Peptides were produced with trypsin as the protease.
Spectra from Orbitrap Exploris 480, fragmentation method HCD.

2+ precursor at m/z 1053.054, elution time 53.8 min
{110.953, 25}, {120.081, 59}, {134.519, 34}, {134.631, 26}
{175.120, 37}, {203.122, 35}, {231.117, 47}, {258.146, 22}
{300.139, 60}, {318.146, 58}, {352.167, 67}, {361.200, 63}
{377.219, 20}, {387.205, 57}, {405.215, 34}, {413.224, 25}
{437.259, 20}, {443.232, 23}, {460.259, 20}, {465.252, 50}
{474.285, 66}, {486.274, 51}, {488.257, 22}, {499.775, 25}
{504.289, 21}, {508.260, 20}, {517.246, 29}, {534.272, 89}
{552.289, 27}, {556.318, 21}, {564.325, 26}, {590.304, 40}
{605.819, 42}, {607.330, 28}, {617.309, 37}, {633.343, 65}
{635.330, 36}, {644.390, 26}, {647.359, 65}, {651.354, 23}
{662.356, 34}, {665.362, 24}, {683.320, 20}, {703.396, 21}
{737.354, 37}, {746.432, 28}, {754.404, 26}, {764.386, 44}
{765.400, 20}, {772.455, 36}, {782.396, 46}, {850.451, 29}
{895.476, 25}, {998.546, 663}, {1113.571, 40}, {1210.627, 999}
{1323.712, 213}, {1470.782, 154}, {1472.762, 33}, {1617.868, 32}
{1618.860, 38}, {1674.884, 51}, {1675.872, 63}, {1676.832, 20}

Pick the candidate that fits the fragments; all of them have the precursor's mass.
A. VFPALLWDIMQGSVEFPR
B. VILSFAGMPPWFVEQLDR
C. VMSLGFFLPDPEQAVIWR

C fits best. Totals of matched b and y ions: 2 for A, 1 for B and 20 for C.

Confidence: 99%
Fragment matches: 1210.627 y10, 998.546 y8, 1323.712 y11, 1470.782 y12, 352.167 int. GFF, 474.285 y3, 361.200 y2, 300.139 b3-H2O, 120.081 Imm-F, 318.146 b3, 1674.884 y14, 465.252 int. LGFF, 231.117 b2, 782.396 b7, 764.386 b7-H2O, 605.819 y10(2+), 1113.571 y9, 1618.860 y13 isotope, 617.309 b6-H2O, 175.120 y1, 772.455 y6, 635.330 b6, 203.122 a2, 662.356 y11(2+), 405.215 int. SLGF, 1617.868 y13, 607.330 a6, 644.390 y5, 754.404 a7, 413.224 b4-H2O, 895.476 b8, 488.257 b5, 258.146 int. SLG, 460.259 a5